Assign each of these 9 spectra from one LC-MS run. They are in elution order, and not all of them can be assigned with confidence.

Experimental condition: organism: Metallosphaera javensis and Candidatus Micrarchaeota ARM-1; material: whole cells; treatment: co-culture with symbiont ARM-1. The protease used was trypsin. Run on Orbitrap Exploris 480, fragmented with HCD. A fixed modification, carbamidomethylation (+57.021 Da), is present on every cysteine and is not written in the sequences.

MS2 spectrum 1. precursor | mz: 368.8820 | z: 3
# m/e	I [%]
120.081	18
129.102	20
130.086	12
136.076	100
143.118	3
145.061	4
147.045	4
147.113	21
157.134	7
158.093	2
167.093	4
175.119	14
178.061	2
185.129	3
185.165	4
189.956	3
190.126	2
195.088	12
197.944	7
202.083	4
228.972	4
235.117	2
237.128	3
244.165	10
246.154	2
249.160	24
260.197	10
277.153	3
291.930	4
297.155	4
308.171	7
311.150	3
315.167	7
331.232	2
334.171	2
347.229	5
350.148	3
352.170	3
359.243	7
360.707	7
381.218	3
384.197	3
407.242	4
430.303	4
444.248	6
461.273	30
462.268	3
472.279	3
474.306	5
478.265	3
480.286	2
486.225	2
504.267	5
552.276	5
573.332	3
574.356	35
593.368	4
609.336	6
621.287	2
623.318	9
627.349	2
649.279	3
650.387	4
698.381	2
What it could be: {"GHLVAFVHPK": "near certain"}
Calculated mass: 1103.6240 Da
Explained intensity: 22%
Cleavages seen: 7 of 9
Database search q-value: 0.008
Order taken from the database: G1-H2, A5-F6
Peak identities:
mz,ion
147.113,y1
244.165,y2
381.218,y3
480.286,y4
195.088,b2
308.171,b3
407.242,b4
129.102,y1-H2O
130.086,y1-NH3
167.093,a2
120.081,immonium F

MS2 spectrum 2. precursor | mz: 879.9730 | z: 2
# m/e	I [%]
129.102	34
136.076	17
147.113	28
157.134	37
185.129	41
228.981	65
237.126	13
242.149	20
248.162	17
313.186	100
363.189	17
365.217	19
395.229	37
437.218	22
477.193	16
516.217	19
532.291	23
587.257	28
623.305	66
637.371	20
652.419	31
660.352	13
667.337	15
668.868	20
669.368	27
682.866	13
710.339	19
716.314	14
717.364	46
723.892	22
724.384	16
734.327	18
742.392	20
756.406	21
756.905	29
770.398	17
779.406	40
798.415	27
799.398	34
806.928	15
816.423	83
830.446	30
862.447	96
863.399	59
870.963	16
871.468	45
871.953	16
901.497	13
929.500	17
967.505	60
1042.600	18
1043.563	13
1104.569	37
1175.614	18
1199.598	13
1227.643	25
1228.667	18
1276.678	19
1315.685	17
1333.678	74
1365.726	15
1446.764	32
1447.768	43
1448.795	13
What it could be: {"ALQIGTAHHLGQHFTK": "near certain"}
Calculated mass: 1757.9325 Da
Explained intensity: 55%
Cleavages seen: 14 of 15
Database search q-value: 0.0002
Order taken from the database: A1-L2
Peak identities:
mz,ion
147.113,y1
248.162,y2
395.229,y3
532.291,y4
660.352,y5
717.364,y6
830.446,y7
967.505,y8
1104.569,y9
1175.614,y10
1276.678,y11
1333.678,y12
667.337,y12++
1446.764,y13
723.892,y13++
185.129,b2
313.186,b3
929.500,b9
1227.643,b12
682.866,b13++
756.406,b14++
806.928,b15++
129.102,y1-H2O
1315.685,y12-H2O
779.406,y14-NH3++
637.371,b7-H2O
798.415,b15-NH3++
157.134,a2
870.963,precursor-H2O++
871.468,precursor-NH3++
242.149,int LQ
756.905,b14++ M+1
1447.768,y13 M+1

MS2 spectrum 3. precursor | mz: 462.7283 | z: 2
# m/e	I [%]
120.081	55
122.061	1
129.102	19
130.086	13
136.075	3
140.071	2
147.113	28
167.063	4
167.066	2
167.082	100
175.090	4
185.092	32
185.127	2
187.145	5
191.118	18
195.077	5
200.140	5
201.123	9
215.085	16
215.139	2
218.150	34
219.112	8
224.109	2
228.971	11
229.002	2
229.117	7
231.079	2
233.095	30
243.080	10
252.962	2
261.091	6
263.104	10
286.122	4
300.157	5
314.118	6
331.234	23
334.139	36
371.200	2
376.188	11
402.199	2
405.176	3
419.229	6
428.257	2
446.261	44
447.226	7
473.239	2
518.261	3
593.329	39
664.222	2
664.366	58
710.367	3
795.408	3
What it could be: {"EMAFDLAK": "near certain"}
Calculated mass: 923.4423 Da
Explained intensity: 68%
Cleavages seen: 7 of 7
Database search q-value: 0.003
Order taken from the database: none
Peak identities:
mz,ion
147.113,y1
218.150,y2
331.234,y3
446.261,y4
593.329,y5
664.366,y6
795.408,y7
261.091,b2
129.102,y1-H2O
130.086,y1-NH3
200.140,y2-H2O
201.123,y2-NH3
243.080,b2-H2O
314.118,b3-H2O
233.095,a2
185.127,int LA
191.118,int AF-CO
219.112,int AF
229.117,int DL
263.104,int FD
300.157,int DLA
334.139,int AFD
376.188,int FDL
447.226,int AFDL
120.081,immonium F

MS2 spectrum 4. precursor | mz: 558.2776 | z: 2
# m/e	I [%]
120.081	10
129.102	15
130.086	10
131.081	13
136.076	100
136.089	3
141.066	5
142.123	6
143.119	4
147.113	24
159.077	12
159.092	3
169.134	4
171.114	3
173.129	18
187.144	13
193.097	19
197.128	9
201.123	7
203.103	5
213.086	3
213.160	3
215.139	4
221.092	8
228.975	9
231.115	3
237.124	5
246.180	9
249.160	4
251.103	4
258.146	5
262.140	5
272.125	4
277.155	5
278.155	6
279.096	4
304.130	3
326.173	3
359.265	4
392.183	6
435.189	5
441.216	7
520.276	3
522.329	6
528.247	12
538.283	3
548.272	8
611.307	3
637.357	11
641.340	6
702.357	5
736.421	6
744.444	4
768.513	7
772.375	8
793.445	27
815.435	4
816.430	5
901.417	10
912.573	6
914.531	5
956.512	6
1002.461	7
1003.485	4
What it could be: {"LTEMISYMK": "near certain"}
Calculated mass: 1114.5403 Da
Explained intensity: 48%
Cleavages seen: 8 of 8
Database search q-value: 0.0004
Order taken from the database: none
Peak identities:
mz,ion
147.113,y1
278.155,y2
441.216,y3
528.247,y4
641.340,y5
772.375,y6
901.417,y7
1002.461,y8
215.139,b2
129.102,y1-H2O
130.086,y1-NH3
197.128,b2-H2O
326.173,b3-H2O
187.144,a2
173.129,int IS-CO
201.123,int IS
251.103,int SY
136.076,immonium Y

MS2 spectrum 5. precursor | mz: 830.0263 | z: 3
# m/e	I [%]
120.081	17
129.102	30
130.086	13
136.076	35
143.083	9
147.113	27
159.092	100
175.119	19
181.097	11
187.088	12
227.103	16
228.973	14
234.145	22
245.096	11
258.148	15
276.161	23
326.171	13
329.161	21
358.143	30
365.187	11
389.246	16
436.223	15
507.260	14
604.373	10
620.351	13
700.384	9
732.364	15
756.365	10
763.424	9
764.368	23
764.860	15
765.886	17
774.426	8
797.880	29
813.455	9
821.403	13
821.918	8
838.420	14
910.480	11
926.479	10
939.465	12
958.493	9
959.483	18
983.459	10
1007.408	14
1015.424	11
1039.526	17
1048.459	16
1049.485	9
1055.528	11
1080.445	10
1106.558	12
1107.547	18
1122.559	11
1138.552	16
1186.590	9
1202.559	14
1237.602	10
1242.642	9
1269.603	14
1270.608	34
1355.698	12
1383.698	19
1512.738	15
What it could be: {"AAWMM[+15.9949]DREPNSDETAM[+15.9949]LAAMSK": "toss-up", "AAWM[+15.9949]MDREPNSDETAM[+15.9949]LAAMSK": "long shot"}
Peak identities for the leading candidate:
mz,ion
147.113,y1
234.145,y2
365.187,y3
436.223,y4
507.260,y5
838.420,y8
939.465,y9
143.083,b2
329.161,b3
1007.408,b8
129.102,y1-H2O
130.086,y1-NH3
159.092,immonium W

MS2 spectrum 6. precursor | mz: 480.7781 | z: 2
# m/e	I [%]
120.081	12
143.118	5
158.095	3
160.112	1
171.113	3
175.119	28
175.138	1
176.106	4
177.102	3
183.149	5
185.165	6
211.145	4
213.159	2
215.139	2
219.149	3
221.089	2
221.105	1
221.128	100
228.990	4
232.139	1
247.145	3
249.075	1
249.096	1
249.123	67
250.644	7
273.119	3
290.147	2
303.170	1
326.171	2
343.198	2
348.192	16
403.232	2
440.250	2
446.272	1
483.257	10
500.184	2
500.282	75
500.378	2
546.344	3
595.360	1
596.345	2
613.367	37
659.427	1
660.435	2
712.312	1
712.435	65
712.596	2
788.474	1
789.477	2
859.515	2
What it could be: {"TFVIPIDR": "near certain"}
Calculated mass: 959.5440 Da
Explained intensity: 89%
Cleavages seen: 6 of 7
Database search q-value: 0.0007
Order taken from the database: T1-F2
Peak identities:
mz,ion
175.119,y1
290.147,y2
403.232,y3
500.282,y4
250.644,y4++
613.367,y5
712.435,y6
249.123,b2
348.192,b3
158.095,y1-NH3
273.119,y2-NH3
483.257,y4-NH3
595.360,y5-H2O
596.345,y5-NH3
221.128,a2
183.149,int IP-CO
185.165,int VI-CO
211.145,int IP
213.159,int VI
219.149,int FV-CO
247.145,int FV
326.171,int PID
120.081,immonium F

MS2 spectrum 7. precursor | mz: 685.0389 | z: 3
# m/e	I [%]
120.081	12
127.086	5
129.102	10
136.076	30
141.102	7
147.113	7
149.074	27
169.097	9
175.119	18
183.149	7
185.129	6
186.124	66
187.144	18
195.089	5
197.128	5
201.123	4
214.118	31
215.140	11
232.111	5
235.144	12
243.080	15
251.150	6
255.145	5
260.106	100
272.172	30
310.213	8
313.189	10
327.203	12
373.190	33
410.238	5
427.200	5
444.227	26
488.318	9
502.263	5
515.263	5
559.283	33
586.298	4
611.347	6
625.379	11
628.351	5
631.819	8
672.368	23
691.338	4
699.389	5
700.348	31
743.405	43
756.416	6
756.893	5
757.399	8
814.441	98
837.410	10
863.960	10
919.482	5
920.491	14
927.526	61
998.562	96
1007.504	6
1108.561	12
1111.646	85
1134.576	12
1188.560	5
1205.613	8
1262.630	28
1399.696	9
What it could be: {"NVITLLHGAGGTYMHSLIR": "near certain"}
Calculated mass: 2052.0939 Da
Explained intensity: 27%
Cleavages seen: 12 of 18
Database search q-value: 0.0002
Order taken from the database: N1-V2, T4-L5, G10-T12, S16-I18
Peak identities:
mz,ion
175.119,y1
488.318,y4
625.379,y5
756.416,y6
919.482,y7
1134.576,y10
1205.613,y11
1262.630,y12
631.819,y12++
1399.696,y13
700.348,y13++
756.893,y14++
863.960,y16++
920.491,y17++
214.118,b2
327.203,b3
691.338,y13-H2O++
410.238,b4-H2O
186.124,a2
136.076,immonium Y
757.399,y14++ M+1

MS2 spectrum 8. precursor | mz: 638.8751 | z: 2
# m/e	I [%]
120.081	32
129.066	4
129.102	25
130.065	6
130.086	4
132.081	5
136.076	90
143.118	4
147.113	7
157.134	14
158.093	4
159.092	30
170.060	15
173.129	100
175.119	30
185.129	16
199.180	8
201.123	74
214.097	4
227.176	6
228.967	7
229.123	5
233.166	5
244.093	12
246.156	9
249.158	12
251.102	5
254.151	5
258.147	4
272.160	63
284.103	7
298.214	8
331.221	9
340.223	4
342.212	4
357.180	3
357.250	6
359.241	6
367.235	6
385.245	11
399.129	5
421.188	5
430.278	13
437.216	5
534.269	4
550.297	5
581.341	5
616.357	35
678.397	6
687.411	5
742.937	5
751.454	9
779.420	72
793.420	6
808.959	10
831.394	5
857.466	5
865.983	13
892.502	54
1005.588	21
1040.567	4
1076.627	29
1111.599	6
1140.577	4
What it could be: {"SLALLYWALAR": "near certain"}
Calculated mass: 1275.7339 Da
Explained intensity: 72%
Cleavages seen: 9 of 10
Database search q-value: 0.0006
Order taken from the database: S1-L2
Peak identities:
mz,ion
175.119,y1
246.156,y2
359.241,y3
430.278,y4
616.357,y5
779.420,y6
892.502,y7
1005.588,y8
1076.627,y9
201.123,b2
272.160,b3
385.245,b4
158.093,y1-NH3
342.212,y3-NH3
254.151,b3-H2O
367.235,b4-H2O
173.129,a2
357.250,a4
157.134,int LA-CO
185.129,int LA
199.180,int LL-CO
227.176,int LL
298.214,int LAL
421.188,int YWA
534.269,int LYWA
136.076,immonium Y
159.092,immonium W

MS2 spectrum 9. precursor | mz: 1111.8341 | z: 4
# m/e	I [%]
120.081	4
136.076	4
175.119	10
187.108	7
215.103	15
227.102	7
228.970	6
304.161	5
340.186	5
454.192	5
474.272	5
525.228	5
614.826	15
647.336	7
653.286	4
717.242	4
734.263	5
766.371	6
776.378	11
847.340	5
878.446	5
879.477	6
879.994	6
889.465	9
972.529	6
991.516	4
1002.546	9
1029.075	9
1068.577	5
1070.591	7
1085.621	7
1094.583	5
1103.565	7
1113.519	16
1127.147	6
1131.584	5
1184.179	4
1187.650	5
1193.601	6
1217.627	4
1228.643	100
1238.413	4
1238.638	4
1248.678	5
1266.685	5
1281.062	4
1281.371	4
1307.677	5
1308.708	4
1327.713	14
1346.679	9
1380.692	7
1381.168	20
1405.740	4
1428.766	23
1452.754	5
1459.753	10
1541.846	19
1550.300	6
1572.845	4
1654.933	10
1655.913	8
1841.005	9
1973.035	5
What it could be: {"VDENM[+15.9949]EILVTRPVGELTPINVHMWLLTVPELLETLEER": "very likely"}
Calculated mass: 4443.3070 Da
Explained intensity: 54%
Cleavages seen: 16 of 37
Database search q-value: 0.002
Order taken from the database: V1-D2, E3-E6, I7-T17, P18-M23, T34-E36
Peak identities:
mz,ion
175.119,y1
304.161,y2
647.336,y5
776.378,y6
889.465,y7
1002.546,y8
1131.584,y9
1228.643,y10
614.826,y10++
1327.713,y11
1428.766,y12
1541.846,y13
1654.933,y14
1841.005,y15
1266.685,y21++
215.103,b2
734.263,b6
717.242,b6-NH3
1550.300,b27-H2O++
187.108,a2
227.102,int PE
340.186,int PEL